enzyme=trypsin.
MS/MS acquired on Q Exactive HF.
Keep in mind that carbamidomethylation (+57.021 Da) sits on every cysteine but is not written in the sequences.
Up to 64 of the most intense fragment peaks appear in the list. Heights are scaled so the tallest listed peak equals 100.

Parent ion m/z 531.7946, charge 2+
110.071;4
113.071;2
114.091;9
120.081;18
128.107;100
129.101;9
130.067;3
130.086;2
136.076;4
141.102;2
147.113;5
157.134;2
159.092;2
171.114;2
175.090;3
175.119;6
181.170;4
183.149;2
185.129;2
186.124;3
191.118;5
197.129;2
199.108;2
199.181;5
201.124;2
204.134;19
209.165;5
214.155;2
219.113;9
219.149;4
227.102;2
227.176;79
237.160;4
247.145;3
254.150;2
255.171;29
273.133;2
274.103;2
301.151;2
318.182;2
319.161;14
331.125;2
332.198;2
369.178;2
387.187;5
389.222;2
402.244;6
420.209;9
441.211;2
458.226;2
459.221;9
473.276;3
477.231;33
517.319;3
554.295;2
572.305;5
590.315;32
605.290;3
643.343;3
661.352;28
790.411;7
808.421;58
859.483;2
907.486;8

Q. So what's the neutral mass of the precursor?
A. 1061.575 Da, obtained as 2 × (m/z − 1.00728).

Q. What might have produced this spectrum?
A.
  (ac)-LVFALGTDGK (fairly confident)

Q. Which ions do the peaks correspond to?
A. imm F at 120.081; a1 at 128.107; y1-H2O at 129.101; y1-NH3 at 130.086; y1 at 147.113; int(AL-CO) at 157.134; int(LG) at 171.114; int(AL) at 185.129; y2-H2O at 186.124; int(FA-CO) at 191.118; y2 at 204.134; int(FA) at 219.113; int(VF-CO) at 219.149; a2 at 227.176; b2-H2O at 237.160; int(VF) at 247.145; b2 at 255.171; int(GTD) at 274.103; y3-H2O at 301.151; int(VFA) at 318.182; y3 at 319.161; int(GTDG) at 331.125; int(FAL) at 332.198; int(LGTD) at 387.187; y4 at 420.209; y5-H2O at 459.221; b4 at 473.276; y5 at 477.231; y6-H2O at 572.305; y6 at 590.315; y7-H2O at 643.343; y7 at 661.352; y8-H2O at 790.411; y8 at 808.421; y9 at 907.486

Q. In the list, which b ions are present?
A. b2 and b4.

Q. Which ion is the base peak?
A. The identity of the m/z 128.107 peak is a1: the first residue (L), charge 1+, minus CO.

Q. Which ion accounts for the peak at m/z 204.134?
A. m/z 204.134 is labelled y2, which refers to the last 2 residues (GK), charge 1+.

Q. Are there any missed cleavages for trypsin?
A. Zero missed sites.